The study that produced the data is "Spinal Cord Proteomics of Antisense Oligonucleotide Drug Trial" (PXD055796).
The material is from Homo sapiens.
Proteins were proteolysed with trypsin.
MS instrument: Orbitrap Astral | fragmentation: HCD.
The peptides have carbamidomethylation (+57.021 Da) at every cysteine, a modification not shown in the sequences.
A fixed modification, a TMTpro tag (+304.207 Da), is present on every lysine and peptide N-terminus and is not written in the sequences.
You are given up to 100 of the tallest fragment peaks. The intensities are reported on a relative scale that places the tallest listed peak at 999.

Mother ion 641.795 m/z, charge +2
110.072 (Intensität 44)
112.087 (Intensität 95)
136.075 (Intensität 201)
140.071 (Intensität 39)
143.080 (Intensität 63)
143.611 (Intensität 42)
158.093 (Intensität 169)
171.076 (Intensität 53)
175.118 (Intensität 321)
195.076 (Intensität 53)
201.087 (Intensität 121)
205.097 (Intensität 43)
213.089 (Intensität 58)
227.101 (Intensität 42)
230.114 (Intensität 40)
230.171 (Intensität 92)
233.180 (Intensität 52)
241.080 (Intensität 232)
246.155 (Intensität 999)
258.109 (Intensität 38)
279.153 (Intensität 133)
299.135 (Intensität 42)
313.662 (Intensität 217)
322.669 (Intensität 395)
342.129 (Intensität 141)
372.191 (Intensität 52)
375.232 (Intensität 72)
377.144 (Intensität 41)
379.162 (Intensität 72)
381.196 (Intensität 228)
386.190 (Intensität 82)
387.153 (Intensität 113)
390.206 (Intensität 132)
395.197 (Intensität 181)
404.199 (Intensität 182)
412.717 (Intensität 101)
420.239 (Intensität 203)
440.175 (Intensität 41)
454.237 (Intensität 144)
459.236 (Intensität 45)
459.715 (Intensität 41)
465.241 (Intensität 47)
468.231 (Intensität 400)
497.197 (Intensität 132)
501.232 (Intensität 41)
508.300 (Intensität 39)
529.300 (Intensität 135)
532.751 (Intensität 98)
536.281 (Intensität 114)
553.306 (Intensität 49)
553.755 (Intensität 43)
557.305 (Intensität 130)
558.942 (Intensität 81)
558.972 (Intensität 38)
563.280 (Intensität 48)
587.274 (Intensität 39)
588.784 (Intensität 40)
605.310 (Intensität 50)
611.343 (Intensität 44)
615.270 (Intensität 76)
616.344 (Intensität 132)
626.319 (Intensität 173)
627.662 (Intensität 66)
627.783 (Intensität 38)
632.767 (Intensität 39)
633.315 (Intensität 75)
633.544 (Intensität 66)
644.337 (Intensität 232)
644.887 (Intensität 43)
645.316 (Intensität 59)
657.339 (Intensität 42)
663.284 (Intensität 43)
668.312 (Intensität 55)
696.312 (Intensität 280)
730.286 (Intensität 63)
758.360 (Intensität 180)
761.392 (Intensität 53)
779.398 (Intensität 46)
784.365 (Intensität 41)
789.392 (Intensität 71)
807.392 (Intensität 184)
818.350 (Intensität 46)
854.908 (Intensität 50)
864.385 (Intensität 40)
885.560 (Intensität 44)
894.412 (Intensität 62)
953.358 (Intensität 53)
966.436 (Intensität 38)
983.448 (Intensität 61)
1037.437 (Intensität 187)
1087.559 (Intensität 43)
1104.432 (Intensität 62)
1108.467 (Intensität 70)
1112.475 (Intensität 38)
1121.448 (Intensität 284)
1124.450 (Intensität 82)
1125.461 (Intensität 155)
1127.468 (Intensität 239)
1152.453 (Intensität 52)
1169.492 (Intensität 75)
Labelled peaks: 175.118 is y(1) | 246.155 is y(2) | 587.274 is y(5) | 818.350 is y(7) | 465.241 is b(1) | 536.281 is b(2) | 696.312 is b(3) | 1037.437 is b(6) | 1108.467 is b(7) | 158.093 is y(1)-NH3 | 730.286 is y(6)-NH3 | 668.312 is a(3) | 342.129 is int PED | 112.087 is imm R-NH3
Peptide: CACPEDAR
Confidence in the match: 0.95
Mods: only the fixed ones; Bond coverage: 5 of 7; Precursor neutral mass: 1281.575 Da